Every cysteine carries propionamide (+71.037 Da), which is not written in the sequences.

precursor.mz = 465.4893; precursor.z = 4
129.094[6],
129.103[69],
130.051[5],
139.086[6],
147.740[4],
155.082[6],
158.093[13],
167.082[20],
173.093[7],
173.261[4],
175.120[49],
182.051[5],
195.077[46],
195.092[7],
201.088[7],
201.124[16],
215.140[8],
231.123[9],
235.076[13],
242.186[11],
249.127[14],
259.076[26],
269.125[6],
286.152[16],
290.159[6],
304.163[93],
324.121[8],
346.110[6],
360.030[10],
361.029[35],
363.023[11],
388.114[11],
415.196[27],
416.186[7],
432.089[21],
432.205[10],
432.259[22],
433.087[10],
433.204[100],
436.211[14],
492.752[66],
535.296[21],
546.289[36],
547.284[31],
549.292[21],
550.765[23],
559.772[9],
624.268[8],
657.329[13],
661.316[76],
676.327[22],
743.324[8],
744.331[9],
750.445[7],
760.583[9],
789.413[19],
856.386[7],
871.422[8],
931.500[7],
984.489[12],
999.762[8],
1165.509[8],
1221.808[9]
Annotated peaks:
175.12: y1
304.16: y2
433.20: y3
546.29: y4
661.32: y5
242.19: b2
984.49: b8
492.75: b8^2+
549.29: b9^2+
657.33: b11^2+
158.09: y1-17
286.15: y2-18
415.20: y3-18
173.09: int. EA-28
201.09: int. EA
215.14: int. IT
235.08: int. AM(+31.99)
Call: LKNKHEAM(+31.99)ITDLEER (confidence 80%); other (confidence 20%)

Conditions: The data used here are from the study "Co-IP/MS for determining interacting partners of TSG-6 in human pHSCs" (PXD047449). The sample was taken from Homo sapiens. Sample conditions: material: primary hepatic stellate cells; treatment: vehicle (PBS); time: 1 h; extract: anti-His tag co-immunoprecipitation. Proteins were digested with trypsin. Acquired on Orbitrap Fusion with HCD.